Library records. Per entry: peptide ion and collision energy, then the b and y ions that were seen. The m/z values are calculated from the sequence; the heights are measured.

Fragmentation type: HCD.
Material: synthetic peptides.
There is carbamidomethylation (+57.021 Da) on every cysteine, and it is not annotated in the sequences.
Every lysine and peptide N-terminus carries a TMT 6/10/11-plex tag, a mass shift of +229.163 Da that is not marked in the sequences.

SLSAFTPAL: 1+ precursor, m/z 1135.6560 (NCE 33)
	m/z 203.139: 100 (y_2)
	m/z 300.192: 1500 (y_3)
	m/z 317.202: 2199 (b_1)
	m/z 401.239: 600 (y_4)
	m/z 430.286: 2800 (b_2)
	m/z 517.318: 4799 (b_3)
	m/z 588.355: 8300 (b_4)
	m/z 735.424: 9999 (b_5)
	m/z 836.472: 8798 (b_6)
	m/z 933.524: 100 (b_7)
	m/z 1004.561: 700 (b_8)

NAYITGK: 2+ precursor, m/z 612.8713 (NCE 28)
	m/z 344.213: 6601 (b_1)
	m/z 376.276: 2500 (y_1)
	m/z 415.250: 8700 (b_2)
	m/z 433.297: 4899 (y_2)
	m/z 534.345: 9999 (y_3)
	m/z 578.314: 9501 (b_3)
	m/z 647.429: 8900 (y_4)
	m/z 691.398: 6899 (b_4)
	m/z 792.445: 2199 (b_5)
	m/z 810.492: 7900 (y_5)
	m/z 881.529: 5497 (y_6)

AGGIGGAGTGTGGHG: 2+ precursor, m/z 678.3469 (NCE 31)
	m/z 213.098: 9999 (y_2)
	m/z 270.120: 3200 (y_3)
	m/z 301.207: 1500 (b_1)
	m/z 327.141: 3999 (y_4)
	m/z 358.229: 500 (b_2)
	m/z 415.250: 900 (b_3)
	m/z 428.189: 1600 (y_5)
	m/z 485.210: 2099 (y_6)
	m/z 528.334: 1800 (b_4)
	m/z 585.356: 900 (b_5)
	m/z 586.258: 800 (y_7)
	m/z 640.831: 6498 (b_14^2+)
	m/z 642.377: 1000 (b_6)
	m/z 643.279: 1100 (y_8)
	m/z 713.414: 1600 (b_7)
	m/z 714.317: 200 (y_9)
	m/z 770.436: 1000 (b_8)
	m/z 771.338: 200 (y_10)
	m/z 828.359: 600 (y_11)
	m/z 871.484: 1000 (b_9)
	m/z 928.505: 700 (b_10)
	m/z 1029.553: 1000 (b_11)
	m/z 1055.486: 400 (y_14)
	m/z 1086.574: 1100 (b_12)
	m/z 1143.596: 3200 (b_13)

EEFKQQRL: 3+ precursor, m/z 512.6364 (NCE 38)
	m/z 132.102: 700 (y_1)
	m/z 288.203: 600 (y_2)
	m/z 359.213: 1999 (b_1)
	m/z 416.262: 500 (y_3)
	m/z 451.293: 400 (y_5^2+)
	m/z 488.255: 4199 (b_2)
	m/z 496.794: 9999 (b_4^2+)
	m/z 524.827: 2700 (y_6^2+)
	m/z 544.320: 800 (y_4)
	m/z 560.824: 7699 (b_5^2+)
	m/z 589.348: 2800 (y_7^2+)
	m/z 624.853: 5600 (b_6^2+)

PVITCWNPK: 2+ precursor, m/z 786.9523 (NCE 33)
	m/z 327.223: 200 (b_1)
	m/z 376.276: 1300 (y_1)
	m/z 426.291: 4499 (b_2)
	m/z 473.328: 9999 (y_2)
	m/z 539.375: 3401 (b_3)
	m/z 587.371: 1800 (y_3)
	m/z 640.423: 1300 (b_4)
	m/z 773.451: 1100 (y_4)
	m/z 800.454: 1400 (b_5)
	m/z 933.481: 800 (y_5)
	m/z 986.533: 700 (b_6)
	m/z 1034.529: 1600 (y_6)
	m/z 1100.576: 2099 (b_7)
	m/z 1147.613: 900 (y_7)
	m/z 1246.682: 300 (y_8)

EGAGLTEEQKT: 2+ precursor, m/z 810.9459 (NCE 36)
	m/z 359.213: 9999 (b_1)
	m/z 416.234: 5000 (b_2)
	m/z 477.323: 7289 (y_2)
	m/z 487.271: 5834 (b_3)
	m/z 544.293: 6874 (b_4)
	m/z 605.382: 5414 (y_3)
	m/z 657.377: 6249 (b_5)
	m/z 734.425: 4375 (y_4)
	m/z 758.425: 3542 (b_6)
	m/z 863.467: 4375 (y_5)
	m/z 887.467: 5209 (b_7)
	m/z 964.515: 3750 (y_6)
	m/z 1016.510: 4582 (b_8)
	m/z 1077.599: 1250 (y_7)
	m/z 1134.620: 1875 (y_8)
	m/z 1262.679: 2084 (y_10)

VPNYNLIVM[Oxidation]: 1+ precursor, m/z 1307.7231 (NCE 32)
	m/z 166.053: 300 (y_1)
	m/z 265.122: 500 (y_2)
	m/z 329.239: 8398 (b_1)
	m/z 378.206: 100 (y_3)
	m/z 426.291: 300 (b_2)
	m/z 491.290: 100 (y_4)
	m/z 540.334: 1700 (b_3)
	m/z 703.398: 2600 (b_4)
	m/z 817.441: 7402 (b_5)
	m/z 930.525: 9999 (b_6)
	m/z 979.492: 1100 (y_8)
	m/z 1043.609: 9301 (b_7)
	m/z 1142.677: 4299 (b_8)

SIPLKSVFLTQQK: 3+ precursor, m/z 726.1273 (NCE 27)
	m/z 317.202: 1899 (b_1)
	m/z 376.276: 3999 (y_1)
	m/z 430.286: 5000 (b_2)
	m/z 497.300: 600 (y_6^2+)
	m/z 499.344: 2900 (b_5^2+)
	m/z 504.334: 3200 (y_2)
	m/z 542.860: 1600 (b_6^2+)
	m/z 592.394: 9999 (b_7^2+)
	m/z 632.393: 3000 (y_3)
	m/z 665.929: 6699 (b_8^2+)
	m/z 722.471: 9701 (b_9^2+)
	m/z 733.441: 5400 (y_4)
	m/z 768.979: 800 (y_9^2+)
	m/z 772.994: 5097 (b_10^2+)
	m/z 837.024: 3401 (b_11^2+)
	m/z 874.048: 6000 (y_11^2+)
	m/z 901.053: 1800 (b_12^2+)
	m/z 993.593: 3000 (y_6)

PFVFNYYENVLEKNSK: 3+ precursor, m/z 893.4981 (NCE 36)
	m/z 376.276: 7856 (y_1)
	m/z 463.308: 3215 (y_2)
	m/z 467.808: 5356 (y_4^2+)
	m/z 474.291: 6786 (b_2)
	m/z 532.329: 3215 (y_5^2+)
	m/z 573.360: 9999 (b_3)
	m/z 577.351: 5356 (y_3)
	m/z 588.871: 3215 (y_6^2+)
	m/z 638.405: 1428 (y_7^2+)
	m/z 695.427: 4284 (y_8^2+)
	m/z 720.428: 4643 (b_4)
	m/z 759.948: 1428 (y_9^2+)
	m/z 834.471: 8212 (b_5)
	m/z 841.480: 2142 (y_10^2+)
	m/z 923.012: 2500 (y_11^2+)
	m/z 934.609: 3571 (y_4)
	m/z 980.033: 2500 (y_12^2+)
	m/z 997.534: 8930 (b_6)
	m/z 1051.572: 1428 (b_13^2+)
	m/z 1053.567: 5000 (y_13^2+)
	m/z 1063.651: 5356 (y_5)
	m/z 1103.101: 2142 (y_14^2+)
	m/z 1108.593: 1428 (b_14^2+)
	m/z 1160.598: 3571 (b_7)
	m/z 1176.735: 5712 (y_6)
	m/z 1275.804: 1428 (y_7)
	m/z 1289.640: 2856 (b_8)
	m/z 1389.847: 1428 (y_8)
	m/z 1403.683: 2856 (b_9)
	m/z 1502.752: 1786 (b_10)
	m/z 1518.889: 1428 (y_9)
	m/z 1681.953: 1071 (y_10)

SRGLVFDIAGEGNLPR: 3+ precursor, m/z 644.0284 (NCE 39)
	m/z 175.119: 500 (y_1)
	m/z 237.155: 300 (b_2^2+)
	m/z 265.666: 200 (b_3^2+)
	m/z 272.172: 1000 (y_2)
	m/z 322.208: 300 (b_4^2+)
	m/z 371.742: 600 (b_5^2+)
	m/z 385.256: 200 (y_3)
	m/z 445.276: 500 (b_6^2+)
	m/z 499.299: 100 (y_4)
	m/z 502.790: 9999 (b_7^2+)
	m/z 556.320: 1100 (y_5)
	m/z 559.332: 800 (b_8^2+)
	m/z 594.851: 700 (b_9^2+)
	m/z 623.361: 400 (b_10^2+)
	m/z 643.409: 100 (b_4)
	m/z 685.363: 200 (y_6)
	m/z 687.883: 300 (b_11^2+)
	m/z 716.393: 300 (b_12^2+)
	m/z 742.384: 1100 (y_7)
	m/z 773.415: 500 (b_13^2+)
	m/z 813.421: 1100 (y_8)
	m/z 926.505: 700 (y_9)
	m/z 1004.573: 400 (b_7)
	m/z 1041.532: 200 (y_10)

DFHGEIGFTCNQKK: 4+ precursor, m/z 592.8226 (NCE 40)
	m/z 315.166: 9599 (b_3^2+)
	m/z 343.677: 9301 (b_4^2+)
	m/z 345.197: 6201 (b_1)
	m/z 367.270: 600 (y_2^2+)
	m/z 376.276: 3100 (y_1)
	m/z 408.198: 9999 (b_5^2+)
	m/z 431.300: 800 (y_3^2+)
	m/z 464.740: 500 (b_6^2+)
	m/z 488.321: 1800 (y_4^2+)
	m/z 492.266: 9301 (b_2)
	m/z 493.251: 3200 (b_7^2+)
	m/z 566.785: 200 (b_8^2+)
	m/z 568.337: 2800 (y_5^2+)
	m/z 618.860: 4499 (y_6^2+)
	m/z 626.342: 300 (y_12^3+)
	m/z 629.324: 2400 (b_3)
	m/z 675.364: 200 (y_13^3+)
	m/z 686.346: 1400 (b_4)
	m/z 692.395: 1899 (y_7^2+)
	m/z 720.905: 6000 (y_8^2+)
	m/z 733.534: 500 (y_2)
	m/z 777.447: 1800 (y_9^2+)
	m/z 815.389: 2600 (b_5)
	m/z 841.969: 300 (y_10^2+)
	m/z 870.479: 900 (y_11^2+)
	m/z 928.473: 400 (b_6)
	m/z 975.635: 400 (y_4)
	m/z 985.494: 500 (b_7)
	m/z 1132.562: 200 (b_8)
	m/z 1135.666: 300 (y_5)
	m/z 1236.714: 300 (y_6)
	m/z 1440.803: 200 (y_8)